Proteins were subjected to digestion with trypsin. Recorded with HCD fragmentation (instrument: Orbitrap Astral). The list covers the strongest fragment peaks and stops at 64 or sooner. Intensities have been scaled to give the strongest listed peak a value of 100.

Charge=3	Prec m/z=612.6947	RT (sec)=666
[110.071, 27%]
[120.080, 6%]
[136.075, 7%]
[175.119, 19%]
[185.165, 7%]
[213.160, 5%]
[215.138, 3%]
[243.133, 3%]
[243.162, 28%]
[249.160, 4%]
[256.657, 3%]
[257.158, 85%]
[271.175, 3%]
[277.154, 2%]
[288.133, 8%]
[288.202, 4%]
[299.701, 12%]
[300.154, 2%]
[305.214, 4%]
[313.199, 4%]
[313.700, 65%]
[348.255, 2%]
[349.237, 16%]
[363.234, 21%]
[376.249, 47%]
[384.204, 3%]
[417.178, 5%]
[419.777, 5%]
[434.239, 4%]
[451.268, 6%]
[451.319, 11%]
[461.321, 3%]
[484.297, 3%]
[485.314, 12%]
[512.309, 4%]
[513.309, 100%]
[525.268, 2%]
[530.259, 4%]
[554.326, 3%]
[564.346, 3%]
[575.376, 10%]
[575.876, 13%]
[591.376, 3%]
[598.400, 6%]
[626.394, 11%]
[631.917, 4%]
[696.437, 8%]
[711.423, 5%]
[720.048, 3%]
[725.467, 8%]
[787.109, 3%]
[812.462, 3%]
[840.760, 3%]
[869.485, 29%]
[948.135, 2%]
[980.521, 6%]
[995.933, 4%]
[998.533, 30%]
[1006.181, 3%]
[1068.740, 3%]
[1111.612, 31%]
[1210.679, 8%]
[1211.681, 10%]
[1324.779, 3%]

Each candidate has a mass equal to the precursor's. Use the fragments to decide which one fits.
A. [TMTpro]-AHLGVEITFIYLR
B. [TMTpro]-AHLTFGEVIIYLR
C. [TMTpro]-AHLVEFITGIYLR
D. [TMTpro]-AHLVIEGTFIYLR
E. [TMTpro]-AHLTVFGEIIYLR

The answer is D, [TMTpro]-AHLVIEGTFIYLR.

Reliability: near certain
Fragment annotation:
513.309 b2
257.158 b2++
313.700 b3++
376.249 b1
1111.612 y9
998.533 y8
869.485 y7
110.071 imm(H)
363.234 b4++
175.119 y1
485.314 a2
626.394 b3
1211.681 y10 isotope
1210.679 y10
725.467 b4
136.075 imm(Y)
185.165 internal LV-CO
451.268 y3
120.080 imm(F)
980.521 y8-H2O
598.400 a3
213.160 internal LV
419.777 b5++
711.423 y5
434.239 y3-NH3
288.202 y2
305.214 whole tag
249.160 internal IY-CO
484.297 b6++
243.133 internal IE
271.175 y2-NH3
564.346 y4
812.462 y6
215.138 internal IE-CO
554.326 b8-H2O++
348.255 a1
277.154 internal IY
300.154 internal IEG
525.268 internal TFIY